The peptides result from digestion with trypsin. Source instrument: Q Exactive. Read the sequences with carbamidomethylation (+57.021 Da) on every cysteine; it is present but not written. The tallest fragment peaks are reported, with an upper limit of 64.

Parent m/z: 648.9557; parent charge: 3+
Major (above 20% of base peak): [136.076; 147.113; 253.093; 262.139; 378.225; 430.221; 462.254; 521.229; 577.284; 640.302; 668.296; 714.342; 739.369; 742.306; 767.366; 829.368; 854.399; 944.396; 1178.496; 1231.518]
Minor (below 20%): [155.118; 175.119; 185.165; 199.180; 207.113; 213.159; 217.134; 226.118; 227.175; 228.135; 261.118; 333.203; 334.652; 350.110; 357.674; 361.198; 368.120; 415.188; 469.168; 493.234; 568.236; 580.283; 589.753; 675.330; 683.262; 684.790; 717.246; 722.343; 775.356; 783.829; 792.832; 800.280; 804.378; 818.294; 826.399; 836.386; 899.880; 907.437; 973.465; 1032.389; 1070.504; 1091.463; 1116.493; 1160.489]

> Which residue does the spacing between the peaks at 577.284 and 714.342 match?
Gap of 137.058 observed, consistent with residue mass 137.059 for histidine (H).

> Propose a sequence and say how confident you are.
RGFCFVSFDDHDTVDK
Reliability: near certain, 99%

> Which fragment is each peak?
y1: 147.113
int(DH): 253.093
b4++: 261.118
y2: 262.139
a3: 333.203
b5++: 334.652
y6++: 357.674
b3: 361.198
int(DDH): 368.120
y7++: 415.188
y4: 462.254
int(DHDT): 469.168
a4: 493.234
b4: 521.229
y5: 577.284
y10++: 589.753
a5: 640.302
b5: 668.296
b11++: 684.790
y6: 714.342
a6: 739.369
b12++: 742.306
b6: 767.366
b13-H2O++: 783.829
b13++: 792.832
a7: 826.399
y7: 829.368
b7-H2O: 836.386
b7: 854.399
b15++: 899.880
y8: 944.396
y9: 1091.463
b9: 1116.493
y10-H2O: 1160.489
y10: 1178.496
b10: 1231.518

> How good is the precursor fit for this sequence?
Computed m/z 648.9563, giving -1.0 ppm error.

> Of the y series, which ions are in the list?
y1, y2, y4, y5, y6, y7, y8, y9 and y10.

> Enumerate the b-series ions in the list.
b3, b4, b5, b6, b7, b9, b10, b11, b12, b13 and b15.

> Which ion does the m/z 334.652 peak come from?
The peak at m/z 334.652 is assigned to b5++, which represents the first 5 residues (RGFCF), charge 2+.